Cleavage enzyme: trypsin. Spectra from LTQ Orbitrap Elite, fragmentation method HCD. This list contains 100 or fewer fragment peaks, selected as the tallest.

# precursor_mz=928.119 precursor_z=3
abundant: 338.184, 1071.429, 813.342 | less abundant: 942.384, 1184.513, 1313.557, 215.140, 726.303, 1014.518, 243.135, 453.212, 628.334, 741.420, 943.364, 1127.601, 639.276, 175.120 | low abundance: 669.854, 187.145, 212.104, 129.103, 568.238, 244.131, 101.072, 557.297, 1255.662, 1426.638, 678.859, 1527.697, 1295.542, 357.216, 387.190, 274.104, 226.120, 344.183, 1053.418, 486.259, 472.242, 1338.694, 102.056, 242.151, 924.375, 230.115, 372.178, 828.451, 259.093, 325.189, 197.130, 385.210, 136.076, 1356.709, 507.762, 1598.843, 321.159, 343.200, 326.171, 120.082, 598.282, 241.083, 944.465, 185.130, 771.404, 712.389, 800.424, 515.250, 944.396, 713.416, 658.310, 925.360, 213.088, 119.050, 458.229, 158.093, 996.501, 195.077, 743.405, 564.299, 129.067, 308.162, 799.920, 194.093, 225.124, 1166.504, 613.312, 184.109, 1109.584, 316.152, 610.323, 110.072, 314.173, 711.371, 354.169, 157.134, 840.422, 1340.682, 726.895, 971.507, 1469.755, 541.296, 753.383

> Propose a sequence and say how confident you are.
* DKIEAALSDALQTLEIEESSADDYR, 0.99

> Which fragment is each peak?
y_1 = 175.120, y_2 = 338.184, y_3 = 453.212, y_4 = 568.238, y_5 = 639.276, y_6 = 726.303, y_7 = 813.342, y_8 = 942.384, y_9 = 1071.429, y_10 = 1184.513, y_11 = 1313.557, y_12 = 1426.638, y_13 = 1527.697, b_2 = 244.131, b_3 = 357.216, b_4 = 486.259, b_5 = 557.297, b_6 = 628.334, b_7 = 741.420, b_8 = 828.451, b_9(2+) = 472.242, b_10 = 1014.518, b_10(2+) = 507.762, b_11 = 1127.601, b_11(2+) = 564.299, b_12 = 1255.662, b_13 = 1356.709, b_13(2+) = 678.859, b_15 = 1598.843, b_15(2+) = 799.920, y_1-NH3 = 158.093, y_2-NH3 = 321.159, y_8-H2O = 924.375, y_8-NH3 = 925.360, y_9-H2O = 1053.418, y_10-H2O = 1166.504, y_11-H2O = 1295.542, b_2-H2O = 226.120, b_6-H2O = 610.323, b_10-H2O = 996.501, b_11-H2O = 1109.584, b_13-H2O = 1338.694, b_13-H2O(2+) = 669.854, internal AL-CO = 157.134, internal AL = 185.130, internal TL-CO = 187.145, internal TL-H2O = 197.130, internal QT-H2O = 212.104, internal TL = 215.140, internal IE-H2O = 225.124, internal QT = 230.115, internal EE-H2O = 241.083, internal LQ = 242.151, internal IE = 243.135, internal EE = 259.093, internal SDA = 274.104, internal IEA = 314.173, internal LSD = 316.152, internal LQT-H2O = 325.189, internal TLE-H2O = 326.171, internal LQT = 343.200, internal TLE = 344.183, internal EIE-H2O = 354.169, internal EIE = 372.178, internal IEAA = 385.210, internal ALSD = 387.190, imm(Q) = 101.072, imm(E) = 102.056, imm(Y) = 136.076, b_15(2+) isotope = 800.424